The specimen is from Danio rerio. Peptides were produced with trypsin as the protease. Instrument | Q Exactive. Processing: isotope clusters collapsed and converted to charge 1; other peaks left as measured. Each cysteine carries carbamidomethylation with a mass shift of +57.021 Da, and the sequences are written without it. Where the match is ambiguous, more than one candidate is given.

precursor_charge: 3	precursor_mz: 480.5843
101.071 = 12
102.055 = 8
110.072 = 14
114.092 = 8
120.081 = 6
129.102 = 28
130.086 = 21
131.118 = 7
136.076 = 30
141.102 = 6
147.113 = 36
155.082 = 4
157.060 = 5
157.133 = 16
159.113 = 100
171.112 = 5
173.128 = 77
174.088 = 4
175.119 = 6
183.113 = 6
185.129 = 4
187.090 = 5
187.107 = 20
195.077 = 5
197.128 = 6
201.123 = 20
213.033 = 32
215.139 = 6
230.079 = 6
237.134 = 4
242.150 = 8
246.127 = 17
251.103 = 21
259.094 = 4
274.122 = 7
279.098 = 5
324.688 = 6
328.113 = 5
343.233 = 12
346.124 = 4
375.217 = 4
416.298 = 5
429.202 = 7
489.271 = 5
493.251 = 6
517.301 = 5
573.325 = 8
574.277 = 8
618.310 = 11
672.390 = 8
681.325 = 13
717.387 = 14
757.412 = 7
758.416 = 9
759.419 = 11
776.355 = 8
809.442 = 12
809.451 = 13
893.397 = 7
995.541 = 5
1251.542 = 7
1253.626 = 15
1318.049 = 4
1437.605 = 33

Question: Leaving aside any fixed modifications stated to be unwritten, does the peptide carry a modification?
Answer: None.

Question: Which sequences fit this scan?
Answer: SVEESVHVTEPVK (secure, 99%)

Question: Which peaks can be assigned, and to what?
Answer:
147.113: y1
343.233: y3
573.325: y5
672.390: y6
809.451: y7
995.541: y9
1253.626: y11
187.107: b2
129.102: y1-H2O
130.086: y1-NH3
489.271: y9-H2O^2+
618.310: y11-H2O^2+
159.113: a2
328.113: int(EES-H2O)
346.124: int(EES)
102.055: Imm-E
110.072: Imm-H

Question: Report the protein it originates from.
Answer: FILIA-N KH-like domain-containing protein (si:ch73-366l1.5, A0A286YA42), residues 176 to 188.